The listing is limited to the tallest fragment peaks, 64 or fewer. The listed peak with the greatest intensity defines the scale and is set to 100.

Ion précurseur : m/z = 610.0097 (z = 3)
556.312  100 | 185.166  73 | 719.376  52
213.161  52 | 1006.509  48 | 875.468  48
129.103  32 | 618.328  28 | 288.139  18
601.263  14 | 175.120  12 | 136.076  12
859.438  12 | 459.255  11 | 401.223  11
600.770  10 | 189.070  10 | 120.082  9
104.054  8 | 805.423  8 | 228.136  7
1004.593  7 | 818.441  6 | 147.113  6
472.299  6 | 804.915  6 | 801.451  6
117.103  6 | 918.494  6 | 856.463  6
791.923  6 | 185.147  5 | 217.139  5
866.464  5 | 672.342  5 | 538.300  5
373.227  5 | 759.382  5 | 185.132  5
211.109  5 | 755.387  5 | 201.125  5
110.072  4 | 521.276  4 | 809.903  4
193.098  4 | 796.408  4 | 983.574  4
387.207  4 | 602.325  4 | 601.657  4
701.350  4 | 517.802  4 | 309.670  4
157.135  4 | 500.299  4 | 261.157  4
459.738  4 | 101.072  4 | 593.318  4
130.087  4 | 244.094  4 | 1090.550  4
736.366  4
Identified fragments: y1-H2O (129.10), y5 (618.33), imm(Y) (136.08), b2 (228.14), y1 (147.11), b2-NH3 (211.11), y4 (521.28), y5++ (309.67), y2 (261.16), imm(Q) (101.07), y1-NH3 (130.09)
Candidate sequences:
1. VQQDIIDGKIVPPYNK with an M+1 precursor (confidence 35%)

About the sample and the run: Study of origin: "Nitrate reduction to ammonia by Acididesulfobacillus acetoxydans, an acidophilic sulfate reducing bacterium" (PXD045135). Species sampled: Acididesulfobacillus acetoxydans. Experimental condition: strain: DSM 29876; material: cells; medium: anoxic basal medium with glycerol and yeast extract; time: mid-exponential phase; treatment: nitrate as electron acceptor (20 mM nitrate). Proteins were subjected to digestion with trypsin. Spectra from Orbitrap Exploris 480, fragmentation method HCD.